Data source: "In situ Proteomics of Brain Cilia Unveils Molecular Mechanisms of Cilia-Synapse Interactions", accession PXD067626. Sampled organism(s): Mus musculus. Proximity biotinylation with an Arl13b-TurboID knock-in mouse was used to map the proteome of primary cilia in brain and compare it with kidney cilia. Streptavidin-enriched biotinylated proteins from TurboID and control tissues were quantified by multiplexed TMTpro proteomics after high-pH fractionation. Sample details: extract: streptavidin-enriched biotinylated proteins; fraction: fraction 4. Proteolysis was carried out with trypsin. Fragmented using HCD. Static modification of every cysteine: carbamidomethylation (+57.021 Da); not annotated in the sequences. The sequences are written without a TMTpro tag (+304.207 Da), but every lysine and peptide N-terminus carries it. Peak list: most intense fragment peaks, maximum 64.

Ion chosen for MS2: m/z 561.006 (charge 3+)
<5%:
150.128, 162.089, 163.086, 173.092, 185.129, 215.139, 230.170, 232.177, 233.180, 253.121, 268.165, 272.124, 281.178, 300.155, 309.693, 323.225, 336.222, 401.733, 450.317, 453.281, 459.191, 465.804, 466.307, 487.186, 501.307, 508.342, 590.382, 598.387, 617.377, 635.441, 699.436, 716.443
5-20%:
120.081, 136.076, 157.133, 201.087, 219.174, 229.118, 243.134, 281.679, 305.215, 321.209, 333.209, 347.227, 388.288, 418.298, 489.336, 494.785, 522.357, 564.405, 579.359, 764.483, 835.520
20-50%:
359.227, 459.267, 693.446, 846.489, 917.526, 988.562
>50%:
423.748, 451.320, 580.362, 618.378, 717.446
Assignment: LAEVEAALEK
ID confidence: secure
Other candidates: none in contention
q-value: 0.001
Protein match: Plectin (Plec, Q9QXS1)
Protein's organism: Mus musculus
Measured neutral mass: 1679.996 Da
Residues the ladder does not order: none
Matched peaks:
AL-28 internal	157.133
AE-28 internal	173.092
AL internal	185.129
AE internal	201.087
LE-28 internal	215.139
EV internal	229.118
LE internal	243.134
EAA internal	272.124
y2-18^2+	281.679
AEV internal	300.155
whole tag	305.215
y3^2+	347.227
b1	418.298
y1	451.320
b2	489.336
y2	580.362
a3	590.382
b3	618.378
y3	693.446
b4-18	699.436
b4	717.446
y4	764.483
y5	835.520
b5	846.489
b6	917.526
b7	988.562